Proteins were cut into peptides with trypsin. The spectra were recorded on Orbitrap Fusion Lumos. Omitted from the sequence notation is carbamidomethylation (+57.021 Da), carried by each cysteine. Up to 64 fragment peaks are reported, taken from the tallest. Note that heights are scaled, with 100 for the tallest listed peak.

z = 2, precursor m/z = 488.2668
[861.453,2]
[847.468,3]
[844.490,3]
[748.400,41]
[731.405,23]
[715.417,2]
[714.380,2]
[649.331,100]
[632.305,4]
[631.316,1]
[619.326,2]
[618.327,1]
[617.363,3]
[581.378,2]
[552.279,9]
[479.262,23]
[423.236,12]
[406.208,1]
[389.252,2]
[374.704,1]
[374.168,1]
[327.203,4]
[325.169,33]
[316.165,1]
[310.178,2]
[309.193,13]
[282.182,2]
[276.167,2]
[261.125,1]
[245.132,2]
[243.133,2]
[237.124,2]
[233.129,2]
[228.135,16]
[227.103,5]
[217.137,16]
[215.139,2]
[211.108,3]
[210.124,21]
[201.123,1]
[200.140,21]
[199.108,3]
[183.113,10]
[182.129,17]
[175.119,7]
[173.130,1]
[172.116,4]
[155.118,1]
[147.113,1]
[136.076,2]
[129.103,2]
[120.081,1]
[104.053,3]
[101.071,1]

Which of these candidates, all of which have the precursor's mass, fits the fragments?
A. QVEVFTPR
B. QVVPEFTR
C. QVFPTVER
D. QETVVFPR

B, QVVPEFTR. A count of matched b and y ions gives 6 for A, 11 for B, 5 for C and 3 for D.

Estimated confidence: almost certain, 99%
Peaks accounted for: y5 649.33, y6 748.40, y5^2 325.17, precursor-H2O^2 479.26, a2 200.14, b2-H2O 210.12, b2 228.14, b3-H2O 309.19, y3 423.24, y4 552.28, y1 175.12, int. PE 227.10, b3 327.20, y5-NH3 632.31, y7 847.47, int. PE-CO 199.11, b2-NH3 211.11, y2 276.17, b3-NH3 310.18, a1 101.07, y5-H2O 631.32, y5-H2O^2 316.17, y3-NH3 406.21, y6^2 374.70, Imm-F 120.08